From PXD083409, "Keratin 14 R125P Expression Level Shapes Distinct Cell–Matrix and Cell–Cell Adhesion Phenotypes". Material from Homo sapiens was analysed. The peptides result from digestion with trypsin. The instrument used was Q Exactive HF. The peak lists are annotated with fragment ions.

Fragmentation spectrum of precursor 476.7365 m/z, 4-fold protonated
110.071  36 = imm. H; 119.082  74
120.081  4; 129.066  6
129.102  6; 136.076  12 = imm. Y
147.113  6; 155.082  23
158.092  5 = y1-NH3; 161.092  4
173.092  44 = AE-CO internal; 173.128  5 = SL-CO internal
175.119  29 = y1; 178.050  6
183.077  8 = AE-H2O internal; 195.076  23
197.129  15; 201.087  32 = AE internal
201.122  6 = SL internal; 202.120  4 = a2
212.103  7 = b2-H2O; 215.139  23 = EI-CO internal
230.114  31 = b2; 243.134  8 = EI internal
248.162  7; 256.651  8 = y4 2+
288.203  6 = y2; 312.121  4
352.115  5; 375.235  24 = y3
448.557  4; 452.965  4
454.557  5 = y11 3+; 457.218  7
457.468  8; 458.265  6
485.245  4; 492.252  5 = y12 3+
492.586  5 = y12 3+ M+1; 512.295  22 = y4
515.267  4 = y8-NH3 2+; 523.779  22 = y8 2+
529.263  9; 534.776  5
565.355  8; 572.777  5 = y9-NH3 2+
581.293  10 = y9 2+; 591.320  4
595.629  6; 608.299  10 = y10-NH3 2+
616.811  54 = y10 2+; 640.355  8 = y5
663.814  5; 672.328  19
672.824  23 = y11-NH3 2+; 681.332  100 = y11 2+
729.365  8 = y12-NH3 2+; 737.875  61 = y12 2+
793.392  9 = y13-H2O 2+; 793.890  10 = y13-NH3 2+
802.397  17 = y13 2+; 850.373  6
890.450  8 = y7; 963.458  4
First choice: TQAEIEADRSYQHSLR - high, 99%
Modified residues: none; Theoretical neutral mass: 1902.9184 Da; Precursor error: -0.8 ppm; Matched intensity: 70%; Cleavages seen: 13 of 15; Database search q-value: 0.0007; Protein match: Laminin subunit gamma-2 (LAMC2, Q13753); Location: 835-850; Taxon: Homo sapiens; Measured neutral mass: 1902.917 Da; Stretches of unproven order: T1-Q2, S10-Y11